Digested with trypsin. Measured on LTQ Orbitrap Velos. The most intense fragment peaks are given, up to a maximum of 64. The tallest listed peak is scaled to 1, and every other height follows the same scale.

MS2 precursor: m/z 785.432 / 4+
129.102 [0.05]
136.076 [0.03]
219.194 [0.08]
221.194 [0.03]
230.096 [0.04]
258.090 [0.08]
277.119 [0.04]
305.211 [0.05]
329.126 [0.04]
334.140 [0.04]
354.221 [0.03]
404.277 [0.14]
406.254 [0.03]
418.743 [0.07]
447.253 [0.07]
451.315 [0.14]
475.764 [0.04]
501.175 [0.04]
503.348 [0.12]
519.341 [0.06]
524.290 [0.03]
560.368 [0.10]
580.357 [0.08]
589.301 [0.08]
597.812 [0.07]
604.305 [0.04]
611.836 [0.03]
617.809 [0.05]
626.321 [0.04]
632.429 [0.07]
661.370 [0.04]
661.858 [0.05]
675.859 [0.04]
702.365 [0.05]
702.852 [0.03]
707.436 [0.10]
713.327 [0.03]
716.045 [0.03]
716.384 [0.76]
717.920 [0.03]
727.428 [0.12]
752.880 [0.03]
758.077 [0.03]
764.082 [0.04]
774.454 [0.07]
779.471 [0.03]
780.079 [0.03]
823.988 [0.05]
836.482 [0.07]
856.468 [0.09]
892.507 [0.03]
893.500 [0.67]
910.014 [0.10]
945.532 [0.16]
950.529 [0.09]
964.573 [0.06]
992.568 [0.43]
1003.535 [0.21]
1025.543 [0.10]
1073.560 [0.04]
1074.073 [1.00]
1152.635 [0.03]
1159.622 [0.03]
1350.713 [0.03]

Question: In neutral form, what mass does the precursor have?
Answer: Taking the proton mass 1.00728 off the m/z and then multiplying by 4 gives 3137.699 Da.

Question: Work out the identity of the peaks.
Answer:
- y5, 604.305
- y8(2+), 611.836
- y9(2+), 661.370
- y11(2+), 774.454
- y12(2+), 823.988
- y14(2+), 910.014
- y15(2+), 945.532
- y16(2+), 1025.543
- y17(2+), 1074.073
- y17(3+), 716.384
- b1, 404.277
- b2, 503.348
- b3, 560.368
- b4, 707.436
- b5, 836.482
- b6, 893.500
- b7, 992.568
- a7, 964.573
- int. PC(cam)-CO, 230.096
- int. PC(cam), 258.090
- int. FE, 277.119
- int. PC(cam)A, 329.126
- int. GFE, 334.140
- int. PC(cam)AGD, 501.175
- cleaved tag, 305.211

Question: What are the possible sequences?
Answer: (itraq8)-VVGFEGVPC(cam)AGDVLIVAK(itraq8)DEQTAR (99%)

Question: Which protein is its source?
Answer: Translation initiation factor IF-2, chloroplastic (PTTT1_LOCUS47509, A0A8J9XBY4), residues 263 to 286.

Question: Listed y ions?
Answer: y5, y8, y9, y11, y12, y14, y15, y16 and y17.